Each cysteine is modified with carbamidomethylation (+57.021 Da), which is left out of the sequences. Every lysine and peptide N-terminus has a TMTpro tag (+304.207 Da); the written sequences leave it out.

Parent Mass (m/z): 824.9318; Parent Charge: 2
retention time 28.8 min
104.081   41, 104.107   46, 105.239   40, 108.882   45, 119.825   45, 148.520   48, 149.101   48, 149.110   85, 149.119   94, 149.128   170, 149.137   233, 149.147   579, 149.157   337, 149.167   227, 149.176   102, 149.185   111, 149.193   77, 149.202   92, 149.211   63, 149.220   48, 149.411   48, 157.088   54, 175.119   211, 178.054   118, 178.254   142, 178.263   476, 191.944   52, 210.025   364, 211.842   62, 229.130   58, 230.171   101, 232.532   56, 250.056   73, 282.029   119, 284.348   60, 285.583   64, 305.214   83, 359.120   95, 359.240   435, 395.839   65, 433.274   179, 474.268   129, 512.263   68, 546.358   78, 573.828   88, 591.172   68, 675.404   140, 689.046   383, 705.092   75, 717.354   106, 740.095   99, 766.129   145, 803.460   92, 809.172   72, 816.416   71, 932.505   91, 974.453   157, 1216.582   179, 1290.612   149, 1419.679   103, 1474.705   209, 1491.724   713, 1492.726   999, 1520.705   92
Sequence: QLEQENEDLAR
Confidence: very high
Other possibilities: none close
Modifications: only the fixed ones | Theoretical neutral mass: 1647.8389 Da | Mass error: +6.2 ppm | Intensity explained: 23% | Cleavages seen: 8 of 10 | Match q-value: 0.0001 | Neutral mass: 1647.849 Da | Residues whose order the peaks leave open: N6-E7, L9-A10
Peak assignments:
y3: 359.240
y1: 175.119
b1: 433.274
y10: 1216.582
y8: 974.453
b8: 1290.612
b3: 675.404
y4: 474.268
y6: 717.354
internal-NED: 359.120
b4: 803.460
b5: 932.505
tag ion: 305.214
b2: 546.358
precursor-NH3++: 816.416
y2-NH3: 229.130

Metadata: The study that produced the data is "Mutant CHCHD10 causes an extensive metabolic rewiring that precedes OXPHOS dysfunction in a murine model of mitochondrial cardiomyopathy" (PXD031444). In terms of species, the sample is from Mus musculus. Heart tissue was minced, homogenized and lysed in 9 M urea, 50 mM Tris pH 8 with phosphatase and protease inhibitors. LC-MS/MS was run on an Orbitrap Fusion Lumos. Experimental condition: material: heart. The protein sample was treated with trypsin for digestion. Fragmentation was carried out by HCD, with Orbitrap Fusion Lumos as the instrument.